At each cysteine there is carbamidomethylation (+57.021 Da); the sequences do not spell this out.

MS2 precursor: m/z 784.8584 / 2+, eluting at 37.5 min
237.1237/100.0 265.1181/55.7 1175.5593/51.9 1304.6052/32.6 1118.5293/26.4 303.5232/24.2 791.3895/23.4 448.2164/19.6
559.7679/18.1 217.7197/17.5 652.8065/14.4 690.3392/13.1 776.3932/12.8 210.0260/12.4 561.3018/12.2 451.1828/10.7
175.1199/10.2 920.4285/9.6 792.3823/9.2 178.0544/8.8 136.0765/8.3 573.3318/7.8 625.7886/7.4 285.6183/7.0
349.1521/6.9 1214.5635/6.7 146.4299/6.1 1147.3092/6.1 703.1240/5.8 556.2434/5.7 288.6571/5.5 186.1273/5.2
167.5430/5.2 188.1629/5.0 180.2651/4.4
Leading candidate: TYEGPTETELGTDR
ID confidence: secure, 99%
Molecular formula: C65H101N17O28 | Precursor error: +1.3 ppm | Intensity explained: 71% | Backbone bonds with an ion: 9 of 13 | Protein: Glucokinase (KB449_27960, A0ABT6TPN1) | Residues: 30-43 | Neutral mass: 1567.702 Da | Order taken from the database: T1-Y2, P5-T6, G11-D13
Fragment ions:
136.0765  imm Y
175.1199  y1+
237.1237  a2+
265.1181  b2+
448.2164  y4+
451.1828  b4+
559.7679  y10++
561.3018  y5+
652.8065  y12++
690.3392  y6+
791.3895  y7+
920.4285  y8+
1118.5293  y10+
1175.5593  y11+
1304.6052  y12+

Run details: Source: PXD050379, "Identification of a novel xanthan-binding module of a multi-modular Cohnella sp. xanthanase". The sample originates from Cohnella sp. Sample conditions: strain: 56 VKM B-36720; genome: JAZDQE000000000; material: culture supernatant (secretome); extract: in-gel tryptic digest. Peptides were generated by digestion with trypsin. Instrument = Q Exactive HF; fragmentation = HCD.